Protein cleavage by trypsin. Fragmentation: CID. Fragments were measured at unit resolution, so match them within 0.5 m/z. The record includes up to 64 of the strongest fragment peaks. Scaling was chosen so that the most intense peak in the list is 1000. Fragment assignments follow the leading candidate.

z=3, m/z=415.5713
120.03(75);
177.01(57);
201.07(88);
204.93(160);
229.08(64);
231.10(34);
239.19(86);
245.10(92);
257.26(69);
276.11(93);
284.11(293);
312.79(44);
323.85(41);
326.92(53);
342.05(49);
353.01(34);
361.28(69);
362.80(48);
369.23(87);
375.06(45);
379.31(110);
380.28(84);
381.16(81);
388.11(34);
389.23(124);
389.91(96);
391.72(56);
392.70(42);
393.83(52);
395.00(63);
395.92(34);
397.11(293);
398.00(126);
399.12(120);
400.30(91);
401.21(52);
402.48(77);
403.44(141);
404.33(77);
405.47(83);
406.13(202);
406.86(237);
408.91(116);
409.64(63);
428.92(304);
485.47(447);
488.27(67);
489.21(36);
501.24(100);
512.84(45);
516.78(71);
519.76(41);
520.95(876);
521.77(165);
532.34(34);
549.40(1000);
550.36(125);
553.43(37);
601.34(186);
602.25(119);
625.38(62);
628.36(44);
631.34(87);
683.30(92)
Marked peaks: 379.31 is y6^2, 428.92 is y7^2, 485.47 is y8^2, 520.95 is y9^2, 549.40 is y10^2, 204.93 is b2, 276.11 is b3, 389.23 is b4, 488.27 is b5, 177.01 is a2
Ranking:
* FGALVDELKPR, 99%
Modified residues: none; Chemical formula: C57H93N15O16; Theoretical neutral mass: 1243.6925 Da; Explained intensity: 41%; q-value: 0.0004; Measured neutral mass: 1243.692 Da; Residues whose order the peaks leave open: D6-R11